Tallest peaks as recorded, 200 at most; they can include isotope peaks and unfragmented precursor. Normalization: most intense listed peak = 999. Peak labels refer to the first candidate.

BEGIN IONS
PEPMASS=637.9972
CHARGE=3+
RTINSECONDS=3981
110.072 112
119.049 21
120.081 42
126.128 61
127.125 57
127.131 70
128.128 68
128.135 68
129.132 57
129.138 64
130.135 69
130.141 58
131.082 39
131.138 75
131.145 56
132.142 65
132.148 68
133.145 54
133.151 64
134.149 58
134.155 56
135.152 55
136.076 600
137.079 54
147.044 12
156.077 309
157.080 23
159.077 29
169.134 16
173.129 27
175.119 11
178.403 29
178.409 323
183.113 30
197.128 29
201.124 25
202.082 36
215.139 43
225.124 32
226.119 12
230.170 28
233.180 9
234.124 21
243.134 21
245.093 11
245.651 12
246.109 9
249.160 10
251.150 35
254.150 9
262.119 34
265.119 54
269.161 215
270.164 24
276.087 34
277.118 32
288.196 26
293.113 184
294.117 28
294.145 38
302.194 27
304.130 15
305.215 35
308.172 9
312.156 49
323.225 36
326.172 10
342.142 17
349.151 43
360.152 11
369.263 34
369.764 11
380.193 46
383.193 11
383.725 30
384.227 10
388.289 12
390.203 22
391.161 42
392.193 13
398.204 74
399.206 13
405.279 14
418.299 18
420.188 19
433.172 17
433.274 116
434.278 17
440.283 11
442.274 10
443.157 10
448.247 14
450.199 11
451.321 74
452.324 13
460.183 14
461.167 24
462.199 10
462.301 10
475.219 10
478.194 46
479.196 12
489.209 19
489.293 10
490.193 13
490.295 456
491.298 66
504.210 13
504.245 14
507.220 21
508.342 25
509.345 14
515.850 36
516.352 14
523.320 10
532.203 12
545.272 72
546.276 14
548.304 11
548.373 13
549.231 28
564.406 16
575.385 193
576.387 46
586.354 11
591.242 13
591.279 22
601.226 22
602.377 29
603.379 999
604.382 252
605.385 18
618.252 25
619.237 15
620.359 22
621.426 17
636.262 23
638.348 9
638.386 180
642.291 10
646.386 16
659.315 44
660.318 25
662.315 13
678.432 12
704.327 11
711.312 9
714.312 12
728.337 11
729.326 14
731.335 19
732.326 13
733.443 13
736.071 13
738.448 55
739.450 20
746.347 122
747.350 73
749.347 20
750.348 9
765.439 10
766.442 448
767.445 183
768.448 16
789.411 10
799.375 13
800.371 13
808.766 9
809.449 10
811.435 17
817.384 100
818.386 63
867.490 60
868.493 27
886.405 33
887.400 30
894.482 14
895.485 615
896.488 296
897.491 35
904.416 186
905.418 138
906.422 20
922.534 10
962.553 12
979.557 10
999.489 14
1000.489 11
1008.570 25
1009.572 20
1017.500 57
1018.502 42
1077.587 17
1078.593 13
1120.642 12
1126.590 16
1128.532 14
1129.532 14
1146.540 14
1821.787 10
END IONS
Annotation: 110.072 [imm(H)], 120.081 [imm(F)], 126.128 [reporter ion], 127.125 [reporter ion], 127.131 [reporter ion], 128.128 [reporter ion], 128.135 [reporter ion], 129.132 [reporter ion], 129.138 [reporter ion], 130.135 [reporter ion], 130.141 [reporter ion], 131.082 [int. SA-CO], 131.138 [reporter ion], 131.145 [reporter ion], 132.142 [reporter ion], 132.148 [reporter ion], 133.145 [reporter ion], 133.151 [reporter ion], 134.149 [reporter ion], 134.155 [reporter ion], 135.152 [reporter ion], 136.076 [imm(Y)], 137.079 [imm(Y) M+1], 156.077 [y1], 157.080 [y1 M+1], 159.077 [int. SA], 173.129 [int. LS-CO], 183.113 [int. LS-H2O], 201.124 [int. LS], 202.082 [int. SN], 215.139 [int. EL-CO], 225.124 [int. EL-H2O], 234.124 [int. NF-CO], 243.134 [int. EL], 246.109 [int. SAS], 251.150 [y2-H2O], 262.119 [int. NF], 265.119 [int. YE-CO], 269.161 [y2], 270.164 [y2 M+1], 277.118 [int. FE], 293.113 [int. YE], 294.117 [int. YE M+1], 305.215 [cleaved tag], 349.151 [int. SNF], 360.152 [int. SASN], 380.193 [y3-H2O], 390.203 [int. FEL], 391.161 [int. NFE], 398.204 [y3], 399.206 [y3 M+1], 405.279 [a1], 420.188 [int. ASNF], 433.274 [b1], 434.278 [b1 M+1], 462.301 [a2], 478.194 [int. SNFE], 479.196 [int. SNFE M+1], 490.295 [b2], 491.298 [b2 M+1], 504.245 [int. NFEL], 545.272 [y4], 546.276 [y4 M+1], 575.385 [a3], 576.387 [a3 M+1], 586.354 [b3-NH3], 603.379 [b3], 604.382 [b3 M+1], 605.385 [b3 M+2], 642.291 [y5-NH3], 659.315 [y5], 660.318 [y5 M+1], 728.337 [y6-H2O], 729.326 [y6-NH3], 738.448 [a4], 739.450 [a4 M+1], 746.347 [y6], 747.350 [y6 M+1], 766.442 [b4], 767.445 [b4 M+1], 768.448 [b4 M+2], 799.375 [y7-H2O], 817.384 [y7], 818.386 [y7 M+1], 867.490 [a5], 868.493 [a5 M+1], 886.405 [y8-H2O], 887.400 [y8-H2O M+1], 895.485 [b5], 896.488 [b5 M+1], 897.491 [b5 M+2], 904.416 [y8], 905.418 [y8 M+1], 906.422 [y8 M+2], 999.489 [y9-H2O], 1000.489 [y9-H2O M+1], 1008.570 [b6], 1009.572 [b6 M+1], 1017.500 [y9], 1018.502 [y9 M+1], 1077.587 [b7-H2O], 1078.593 [b7-H2O M+1], 1128.532 [y10-H2O], 1129.532 [y10-H2O M+1], 1146.540 [y10]
Best hit: [+304.2071]-QGLYELSASNFELH (99%)
Modified residues: a TMTpro tag on the N-terminus
Theoretical neutral mass: 1910.9699 Da
Matched intensity: 81%
Bond coverage: 13 of 13
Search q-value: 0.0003
Source protein: Thioredoxin domain-containing protein 5 (TXNDC5, Q8NBS9)
Protein's organism: Homo sapiens
Neutral mass: 1910.970 Da

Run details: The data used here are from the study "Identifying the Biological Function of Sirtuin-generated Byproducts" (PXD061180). Sample source (organism): Homo sapiens. Recorded for this sample: strain: HCT116; material: cell lysate; extract: soluble fraction after 48-58 °C heat gradient; multiplexed treatments: water control, O-acetyl-ADP-ribose, ADP-ribose, nicotinamide, NAD, AMP (1 mM each). The protein sample was treated with trypsin for digestion. The measurements used Orbitrap Fusion Lumos as the mass spectrometer and HCD for fragmentation.